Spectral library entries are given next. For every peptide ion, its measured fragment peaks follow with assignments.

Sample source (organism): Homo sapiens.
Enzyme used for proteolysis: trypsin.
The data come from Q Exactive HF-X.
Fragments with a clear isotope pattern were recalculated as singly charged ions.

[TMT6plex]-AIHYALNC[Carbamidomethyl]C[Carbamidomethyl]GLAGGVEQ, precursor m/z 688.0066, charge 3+
• 785.452 → 100 (b5)
• 1389.662 → 82 (b10)
• 230.170 → 75 (whole tag)
• 1012.579 → 65 (b7)
• 258.109 → 59 (y2-H2O)
• 1298.652 → 56
• 147.077 → 54 (y1)
• 714.414 → 51 (b4)
• 551.351 → 50 (b3)
• 898.536 → 48 (b6)
• 248.181 → 46
• 241.082 → 40
• 1172.609 → 35 (b8)
• 376.276 → 24
• 110.071 → 23 (imm(H))
• 691.399 → 23
• 136.076 → 23 (imm(Y))
• 827.575 → 21
• 1150.621 → 20
• 1474.750 → 19 (a11)
• 1241.631 → 17
• 1144.615 → 17 (a8)
• 804.484 → 17
• 240.098 → 14
• 1304.645 → 14 (a9)
• 1332.640 → 13 (b9)
• 120.081 → 13
• 223.072 → 12
• 329.239 → 12
• 604.365 → 12
• 1103.700 → 11
• 1502.747 → 11 (b11)
• 301.208 → 11 (b1)
• 1081.599 → 11
• 102.055 → 11 (imm(E))
• 1281.620 → 11
• 235.119 → 10
• 276.119 → 10 (y2)
• 473.332 → 10
• 1311.775 → 10
• 133.043 → 9 (imm(C(cam)))
• 835.463 → 9
• 1372.635 → 9 (b10-NH3)
• 1638.938 → 9
• 1029.605 → 9
• 1374.765 → 8
• 2248.314 → 8
• 1133.597 → 8
• 175.119 → 8
• 673.387 → 8
• 1189.631 → 8
• 378.090 → 7 (C[Carbamidomethyl]C[Carbamidomethyl]G internal)
• 207.124 → 7
• 984.585 → 7 (a7)
• 1999.091 → 7
• 275.081 → 7 (NC[Carbamidomethyl] internal)
• 343.254 → 7
• 870.540 → 7 (a6)
• 1361.667 → 7 (a10)
• 523.356 → 6 (a3)
• 301.244 → 6
• 101.071 → 6 (imm(Q))
• 213.087 → 6
• 229.119 → 6 (VE internal)
Estimated probability: 0.99

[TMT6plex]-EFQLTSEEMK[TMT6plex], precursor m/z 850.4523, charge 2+
• 1700.901 → 100
• 929.582 → 81
• 230.170 → 74 (whole tag)
• 1542.771 → 49
• 359.213 → 37 (b1)
• 634.340 → 35 (b3)
• 376.276 → 34 (y1)
• 1060.623 → 23
• 953.482 → 19 (y6)
• 506.282 → 19 (b2)
• 539.339 → 18
• 331.218 → 17 (a1)
• 747.426 → 16 (b4)
• 1157.676 → 16
• 852.434 → 13 (y5)
• 1392.736 → 13
• 1066.567 → 12 (y7)
• 507.316 → 11 (y2)
• 1682.884 → 10
• 636.359 → 10 (y3)
• 248.181 → 10
• 1193.590 → 10 (b8)
• 848.473 → 10 (b5)
• 606.346 → 10 (a3)
• 176.160 → 8
• 1525.755 → 8
• 1295.687 → 8
• 188.160 → 8
• 478.287 → 7 (a2)
• 1064.548 → 7 (b7)
• 1341.695 → 7 (y9)
• 654.366 → 7
• 1015.631 → 7
• 329.239 → 6
• 719.430 → 6 (a4)
• 857.598 → 6
• 864.503 → 5
• 921.526 → 5
• 1032.627 → 5
• 935.509 → 5 (b6)
• 276.134 → 4
• 301.244 → 4
• 1113.685 → 4
• 1195.628 → 4
• 772.455 → 4
• 110.071 → 4
• 523.308 → 3
• 1046.536 → 3 (b7-H2O)
• 1471.733 → 3
• 442.323 → 3
• 543.370 → 3
• 766.404 → 3
• 120.081 → 3 (imm(F))
• 1198.634 → 3
• 175.156 → 3
• 765.400 → 3 (y4)
• 1325.628 → 3
• 831.582 → 2
• 136.076 → 2
• 1158.619 → 2
• 155.082 → 2
• 1177.602 → 2 (y8-NH3)
• 854.407 → 2
• 1165.593 → 2 (a8)
Estimated probability: 0.99

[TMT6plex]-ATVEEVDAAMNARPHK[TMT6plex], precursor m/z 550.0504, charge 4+
• 2197.335 → 100
• 1339.710 → 8 (y10)
• 376.276 → 6 (y1)
• 759.409 → 5 (b5)
• 630.366 → 5 (b4)
• 1224.683 → 5 (y9)
• 230.170 → 4 (whole tag)
• 1153.646 → 4 (y8)
• 1082.610 → 3 (y7)
• 501.323 → 3 (b3)
• 402.255 → 2 (b2)
• 951.569 → 2 (y6)
• 610.388 → 2 (y3)
• 102.055 → 2 (imm(E))
• 1438.778 → 1 (y11)
• 532.329 → 1
• 1181.582 → 1
Estimated probability: 0.99

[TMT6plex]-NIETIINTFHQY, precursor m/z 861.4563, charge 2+
• 110.071 → 100 (imm(H))
• 800.473 → 60 (b5)
• 687.388 → 49 (b4)
• 230.170 → 38 (whole tag)
• 913.558 → 30 (b6)
• 120.081 → 28 (imm(F))
• 266.125 → 28 (HQ internal)
• 586.340 → 27 (b3)
• 1259.774 → 26
• 292.130 → 23 (y2-H2O)
• 344.213 → 23 (b1)
• 1027.600 → 21 (b7)
• 1330.812 → 20
• 248.181 → 19
• 782.462 → 19 (b5-H2O)
• 1110.636 → 19 (b8-H2O)
• 1128.648 → 18 (b8)
• 293.114 → 17 (y2-NH3)
• 447.199 → 16 (y3)
• 412.162 → 15
• 155.093 → 13
• 136.076 → 13 (imm(Y))
• 457.299 → 12 (b2)
• 669.378 → 12 (b4-H2O)
• 1032.646 → 12
• 376.276 → 12
• 285.135 → 11 (FH internal)
• 1131.715 → 10
• 772.478 → 10 (a5)
• 249.098 → 9
• 429.303 → 8 (a2)
• 310.141 → 8 (y2)
• 228.135 → 7 (IN internal)
• 257.140 → 7 (FH-CO internal)
• 198.087 → 7 (NT-H2O internal)
• 399.151 → 7
• 169.097 → 5
• 1084.621 → 5
• 311.173 → 5 (INT-H2O internal)
• 247.108 → 5
• 216.098 → 5 (NT internal)
• 1257.705 → 5 (b9-H2O)
• 175.119 → 5
• 316.219 → 5 (a1)
• 659.393 → 4 (a4)
• 141.102 → 4
• 101.071 → 4 (imm(Q))
• 1103.721 → 4
• 1275.715 → 4 (b9)
• 1443.894 → 4
• 413.193 → 4 (FHQ internal)
• 284.124 → 4
• 182.081 → 4 (y1)
• 1014.635 → 4
• 1429.801 → 3
• 1230.704 → 3
• 558.344 → 3 (a3)
• 386.183 → 3 (TFH internal)
• 747.439 → 3
• 643.361 → 3
• 1412.779 → 3 (b10)
• 1248.724 → 3
• 329.182 → 3 (INT internal)
• 1148.743 → 3
Estimated probability: 0.99